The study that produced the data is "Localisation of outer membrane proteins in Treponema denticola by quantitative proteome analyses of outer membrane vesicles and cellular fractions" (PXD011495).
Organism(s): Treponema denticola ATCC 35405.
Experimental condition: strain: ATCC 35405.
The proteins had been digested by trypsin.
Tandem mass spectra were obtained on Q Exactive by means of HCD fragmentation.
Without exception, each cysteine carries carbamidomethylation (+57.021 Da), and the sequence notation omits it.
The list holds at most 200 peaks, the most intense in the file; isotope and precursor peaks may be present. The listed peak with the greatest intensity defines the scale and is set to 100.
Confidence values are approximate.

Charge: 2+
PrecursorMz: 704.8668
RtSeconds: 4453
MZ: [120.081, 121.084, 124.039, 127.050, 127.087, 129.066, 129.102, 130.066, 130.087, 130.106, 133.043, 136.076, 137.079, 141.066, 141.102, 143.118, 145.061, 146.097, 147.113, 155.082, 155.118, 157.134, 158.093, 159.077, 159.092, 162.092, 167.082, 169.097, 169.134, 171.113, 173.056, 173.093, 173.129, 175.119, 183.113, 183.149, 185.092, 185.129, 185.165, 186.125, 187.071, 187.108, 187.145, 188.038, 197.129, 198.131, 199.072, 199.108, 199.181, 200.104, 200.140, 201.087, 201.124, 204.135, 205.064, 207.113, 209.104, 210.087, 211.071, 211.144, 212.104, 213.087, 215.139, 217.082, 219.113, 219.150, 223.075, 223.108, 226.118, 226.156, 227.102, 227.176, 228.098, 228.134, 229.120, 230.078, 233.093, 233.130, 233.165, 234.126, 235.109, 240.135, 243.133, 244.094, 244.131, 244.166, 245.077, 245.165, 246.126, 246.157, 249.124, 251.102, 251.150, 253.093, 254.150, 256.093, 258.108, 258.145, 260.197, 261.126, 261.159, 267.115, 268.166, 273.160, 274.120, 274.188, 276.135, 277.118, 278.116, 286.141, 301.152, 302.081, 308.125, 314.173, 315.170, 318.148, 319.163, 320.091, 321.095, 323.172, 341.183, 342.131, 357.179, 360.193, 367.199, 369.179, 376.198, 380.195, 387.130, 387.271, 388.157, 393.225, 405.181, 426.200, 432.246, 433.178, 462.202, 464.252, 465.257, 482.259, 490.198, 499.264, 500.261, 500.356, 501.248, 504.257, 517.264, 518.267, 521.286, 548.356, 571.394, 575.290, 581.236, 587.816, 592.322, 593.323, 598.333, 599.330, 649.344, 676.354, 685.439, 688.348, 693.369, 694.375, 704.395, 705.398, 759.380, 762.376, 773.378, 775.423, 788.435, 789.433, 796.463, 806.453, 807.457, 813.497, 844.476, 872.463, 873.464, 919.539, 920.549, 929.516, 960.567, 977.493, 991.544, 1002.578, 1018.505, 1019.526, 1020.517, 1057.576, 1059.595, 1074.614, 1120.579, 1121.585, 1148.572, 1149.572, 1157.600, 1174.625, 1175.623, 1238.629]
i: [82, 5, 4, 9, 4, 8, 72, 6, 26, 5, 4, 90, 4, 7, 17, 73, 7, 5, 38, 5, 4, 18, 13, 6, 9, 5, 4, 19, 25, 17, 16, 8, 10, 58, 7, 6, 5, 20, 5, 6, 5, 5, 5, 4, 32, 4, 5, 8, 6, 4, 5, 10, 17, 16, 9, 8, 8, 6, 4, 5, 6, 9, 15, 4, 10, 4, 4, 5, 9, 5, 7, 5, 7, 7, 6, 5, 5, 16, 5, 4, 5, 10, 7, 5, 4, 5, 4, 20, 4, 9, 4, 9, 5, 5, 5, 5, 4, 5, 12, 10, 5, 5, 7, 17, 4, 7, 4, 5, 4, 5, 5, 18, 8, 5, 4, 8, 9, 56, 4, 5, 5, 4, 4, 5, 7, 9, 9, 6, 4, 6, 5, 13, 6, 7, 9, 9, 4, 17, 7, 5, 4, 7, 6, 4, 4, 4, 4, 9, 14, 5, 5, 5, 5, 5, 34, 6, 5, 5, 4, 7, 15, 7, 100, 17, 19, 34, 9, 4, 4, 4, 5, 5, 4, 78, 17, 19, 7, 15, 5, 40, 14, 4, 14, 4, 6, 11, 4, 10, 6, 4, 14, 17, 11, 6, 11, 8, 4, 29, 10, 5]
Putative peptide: GIN(+0.98)GM(+15.99)LLTAQFAR (prob. 98%)
Modified residues: deamidation on N3 and oxidation on M5
Chemical formula: C61H101N17O19S
Theoretical neutral mass: 1407.7180 Da
Explained intensity: 35%
Backbone bonds with an ion: 11 of 12
Precursor neutral mass: 1407.719 Da
Residues the ladder does not order: G4-M5
Assigned peaks: y1 at 175.119, y2 at 246.157, y3 at 393.225, y4 at 521.286, y5 at 592.322, y6 at 693.369, y7 at 806.453, y8 at 919.539, y11 at 1238.629, y12^2 at 676.354, b2 at 171.113, b3 at 286.141, b5 at 490.198, y1-17 at 158.093, y3-17 at 376.198, y4-17 at 504.257, y5-17 at 575.290, y9-64 at 1002.578, y10-64 at 1059.595, y11-64 at 1174.625, b5-64 at 426.200, a2 at 143.118, a3 at 258.145, a5 at 462.202, internal TAQ at 301.152, internal GM(+15.99)L at 318.148, internal N(+0.98)GM(+15.99) at 320.091, internal IN(+0.98)GM(+15.99) at 433.178, imm F at 120.081, imm F iso1 at 121.084, internal N(+0.98)GM(+15.99) iso1 at 321.095, y5 iso1 at 593.323, y6 iso1 at 694.375, y7 iso1 at 807.457, y8 iso1 at 920.549, y11-64 iso1 at 1175.623